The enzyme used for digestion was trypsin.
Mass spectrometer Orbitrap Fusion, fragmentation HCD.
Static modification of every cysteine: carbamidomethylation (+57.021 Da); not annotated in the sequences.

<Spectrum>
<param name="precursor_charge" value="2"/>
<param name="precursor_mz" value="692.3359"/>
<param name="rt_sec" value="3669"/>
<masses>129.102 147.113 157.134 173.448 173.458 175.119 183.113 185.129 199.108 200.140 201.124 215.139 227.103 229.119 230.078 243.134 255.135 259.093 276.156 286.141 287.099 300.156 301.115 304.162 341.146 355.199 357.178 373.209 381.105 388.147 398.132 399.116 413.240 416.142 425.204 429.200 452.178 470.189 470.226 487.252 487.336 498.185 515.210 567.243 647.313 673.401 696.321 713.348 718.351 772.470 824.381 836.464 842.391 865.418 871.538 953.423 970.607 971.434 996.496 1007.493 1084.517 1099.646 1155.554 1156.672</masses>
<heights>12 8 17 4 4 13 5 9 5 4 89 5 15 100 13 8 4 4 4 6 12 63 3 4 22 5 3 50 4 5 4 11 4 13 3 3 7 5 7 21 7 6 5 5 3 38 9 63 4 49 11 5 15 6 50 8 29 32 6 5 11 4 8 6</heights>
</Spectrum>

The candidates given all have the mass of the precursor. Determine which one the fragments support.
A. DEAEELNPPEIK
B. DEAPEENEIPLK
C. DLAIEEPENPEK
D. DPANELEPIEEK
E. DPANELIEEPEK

Candidate C: DLAIEEPENPEK. Ion matches (b and y): 1 for A, 1 for B, 13 for C, 2 for D and 3 for E.

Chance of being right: 0.99
Ion assignments: 229.119 b2, 201.124 a2, 300.156 b3, 713.348 y6, 373.209 y3, 971.434 y8, 341.146 internal PEN, 487.252 y4, 157.134 internal LA-CO, 227.103 internal EP, 842.391 y7, 129.102 y1-H2O, 1084.517 y9, 824.381 y7-H2O, 185.129 internal LA, 696.321 y6-NH3, 147.113 y1, 1155.554 y10, 953.423 y8-H2O, 243.134 internal IE, 470.226 y4-NH3, 215.139 internal IE-CO, 567.243 internal PENPE, 199.108 internal EP-CO, 470.189 internal EPEN, 355.199 y3-H2O, 259.093 internal EE, 276.156 y2, 413.240 b4, 357.178 y6++